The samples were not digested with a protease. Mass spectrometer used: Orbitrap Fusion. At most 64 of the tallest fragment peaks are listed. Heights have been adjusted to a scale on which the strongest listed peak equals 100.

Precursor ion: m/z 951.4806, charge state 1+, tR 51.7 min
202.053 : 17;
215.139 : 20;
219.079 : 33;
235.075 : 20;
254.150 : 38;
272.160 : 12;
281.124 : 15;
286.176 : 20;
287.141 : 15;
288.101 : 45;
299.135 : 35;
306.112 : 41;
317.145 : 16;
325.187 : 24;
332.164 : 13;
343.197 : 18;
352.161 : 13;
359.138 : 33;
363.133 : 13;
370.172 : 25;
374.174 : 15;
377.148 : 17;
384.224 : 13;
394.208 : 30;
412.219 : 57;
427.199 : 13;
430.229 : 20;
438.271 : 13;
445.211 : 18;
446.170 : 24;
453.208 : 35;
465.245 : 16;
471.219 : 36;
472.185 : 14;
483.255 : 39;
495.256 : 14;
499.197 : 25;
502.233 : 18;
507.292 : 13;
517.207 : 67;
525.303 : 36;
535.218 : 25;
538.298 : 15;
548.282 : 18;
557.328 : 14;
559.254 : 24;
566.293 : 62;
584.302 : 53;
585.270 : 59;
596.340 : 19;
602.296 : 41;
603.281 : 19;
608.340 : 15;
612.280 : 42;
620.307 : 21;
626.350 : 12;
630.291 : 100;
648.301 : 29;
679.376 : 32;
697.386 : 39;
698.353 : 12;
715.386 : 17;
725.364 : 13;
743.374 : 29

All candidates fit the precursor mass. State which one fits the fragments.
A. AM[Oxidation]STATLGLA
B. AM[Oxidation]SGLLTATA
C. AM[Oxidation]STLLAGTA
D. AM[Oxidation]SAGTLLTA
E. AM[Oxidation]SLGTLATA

Candidate D: AM[Oxidation]SAGTLLTA. b and y ions matched: 2 for A, 3 for B, 2 for C, 5 for D and 2 for E.

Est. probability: 99%
Fragment matches: 219.079: b(2)+ | 254.150: internal GTL-H2O | 272.160: internal GTL | 286.176: y(3)-H2O+ | 306.112: b(3)+ | 317.145: internal SAGT | 343.197: internal AGTL | 363.133: internal M[Oxidation]SAG | 370.172: b(5)-CH4SO+ | 377.148: b(4)+ | 471.219: b(6)-CH4SO+ | 517.207: b(6)-H2O+ | 535.218: b(6)+ | 557.328: y(6)-H2O+ | 584.302: b(7)-CH4SO+ | 620.307: a(7)+ | 630.291: b(7)-H2O+ | 648.301: b(7)+ | 697.386: b(8)-CH4SO+ | 743.374: b(8)-H2O+